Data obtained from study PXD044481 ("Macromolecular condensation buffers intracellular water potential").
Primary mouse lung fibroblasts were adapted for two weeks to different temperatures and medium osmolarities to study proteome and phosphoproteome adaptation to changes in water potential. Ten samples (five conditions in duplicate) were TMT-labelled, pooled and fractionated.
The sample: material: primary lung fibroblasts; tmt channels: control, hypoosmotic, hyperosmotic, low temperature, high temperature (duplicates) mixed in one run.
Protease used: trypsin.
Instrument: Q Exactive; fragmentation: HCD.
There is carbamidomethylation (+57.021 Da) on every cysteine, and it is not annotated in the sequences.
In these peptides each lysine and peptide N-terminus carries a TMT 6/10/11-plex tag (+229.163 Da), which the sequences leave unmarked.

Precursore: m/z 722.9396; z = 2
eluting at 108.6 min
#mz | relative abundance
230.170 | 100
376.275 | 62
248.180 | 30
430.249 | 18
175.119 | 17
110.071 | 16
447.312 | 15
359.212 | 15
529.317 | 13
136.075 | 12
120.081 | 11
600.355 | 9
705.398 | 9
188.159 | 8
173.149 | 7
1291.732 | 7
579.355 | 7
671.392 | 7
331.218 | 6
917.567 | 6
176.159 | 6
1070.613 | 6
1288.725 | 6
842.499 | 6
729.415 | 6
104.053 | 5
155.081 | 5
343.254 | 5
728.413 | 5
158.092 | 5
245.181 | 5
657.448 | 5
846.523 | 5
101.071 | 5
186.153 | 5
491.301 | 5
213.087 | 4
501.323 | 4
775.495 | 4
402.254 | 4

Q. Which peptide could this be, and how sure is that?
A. EAVAAGLLDK (99%)

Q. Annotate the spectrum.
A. 230.170 whole tag | 376.275 y1 | 430.249 b2 | 359.212 b1 | 529.317 b3 | 600.355 b4 | 671.392 b5 | 331.218 a1 | 728.413 b6 | 491.301 y2 | 501.323 a3 | 402.254 a2

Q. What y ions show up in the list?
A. y1 and y2.

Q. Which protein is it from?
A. Microtubule-actin cross-linking factor 1, isoforms 1/2/3/4 (Macf1, Q9QXZ0), residues 2376 to 2385.

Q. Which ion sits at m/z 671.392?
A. m/z 671.392 is assigned as b5, that is, the first 5 residues (EAVAA), charge 1+.